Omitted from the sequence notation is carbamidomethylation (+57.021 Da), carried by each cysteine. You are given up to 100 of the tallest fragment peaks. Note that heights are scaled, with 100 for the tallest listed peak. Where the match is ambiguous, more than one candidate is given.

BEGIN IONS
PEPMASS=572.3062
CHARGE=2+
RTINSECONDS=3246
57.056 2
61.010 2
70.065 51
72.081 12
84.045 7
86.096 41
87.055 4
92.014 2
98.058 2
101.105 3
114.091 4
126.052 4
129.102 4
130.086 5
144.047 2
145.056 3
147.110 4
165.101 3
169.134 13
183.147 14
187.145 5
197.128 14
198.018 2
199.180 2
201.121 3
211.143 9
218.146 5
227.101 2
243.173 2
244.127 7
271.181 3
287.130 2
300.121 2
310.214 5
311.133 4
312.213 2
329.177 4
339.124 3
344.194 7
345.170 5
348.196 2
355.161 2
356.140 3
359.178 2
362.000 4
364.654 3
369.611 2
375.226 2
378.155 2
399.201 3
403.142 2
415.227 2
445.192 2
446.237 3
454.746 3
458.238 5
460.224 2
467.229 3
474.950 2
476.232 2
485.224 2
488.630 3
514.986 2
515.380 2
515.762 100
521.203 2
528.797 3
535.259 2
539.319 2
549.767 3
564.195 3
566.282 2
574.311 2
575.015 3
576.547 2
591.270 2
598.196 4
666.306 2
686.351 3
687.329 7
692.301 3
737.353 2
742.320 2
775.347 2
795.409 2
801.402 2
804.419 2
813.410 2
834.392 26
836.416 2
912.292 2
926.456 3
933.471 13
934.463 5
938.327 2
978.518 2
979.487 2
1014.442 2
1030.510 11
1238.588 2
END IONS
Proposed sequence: IPVFNPEQ[Deamidated]AK, fair or IPVFN[Deamidated]PEQAK, speculative
Protein: Nitrous-oxide reductase (nosZ, I3R9L6)
Residues: 135-144
Taxon: Haloferax mediterranei
Neutral mass: 1142.598 Da
Annotation, assuming the first:
70.065: immonium P
72.081: immonium V
84.045: immonium E-H2O
86.096: immonium L/I
87.055: immonium N
101.105: immonium K
129.102: y1-H2O
130.086: y1-NH3
147.110: y1
169.134: int PV-CO
183.147: a2
197.128: int PV
201.121: y2-NH3
211.143: b2
218.146: y2
227.101: int PE
310.214: b3
344.194: int PVF
356.140: int PEQ[Deamidated]
458.238: y8-H2O²⁺
467.229: y8²⁺
476.232: y4
515.762: y9²⁺
687.329: y6
834.392: y7
926.456: b8
933.471: y8
979.487: b9-H2O
1030.510: y9

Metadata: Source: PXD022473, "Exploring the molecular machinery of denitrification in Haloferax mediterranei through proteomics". The sample is from Haloferax mediterranei ATCC 33500. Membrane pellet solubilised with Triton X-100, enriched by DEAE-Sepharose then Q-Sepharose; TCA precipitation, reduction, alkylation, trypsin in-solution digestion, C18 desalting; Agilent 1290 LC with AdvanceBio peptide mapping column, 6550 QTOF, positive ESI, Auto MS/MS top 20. Experimental condition: strain: R-4 (ATCC 33500); material: membrane fraction (detergent micelles); genotype: wild type; treatment: anaerobic with 50 mM nitrate (denitrifying); time: 6 days anaerobic incubation; medium: 20% salt water with 0.5% yeast extract; extract: Triton X-100 solubilised membrane proteins; method: reversed-phase peptide LC, positive ESI QTOF, Auto MS/MS. Digestion: trypsin. Fragmentation was carried out by CID.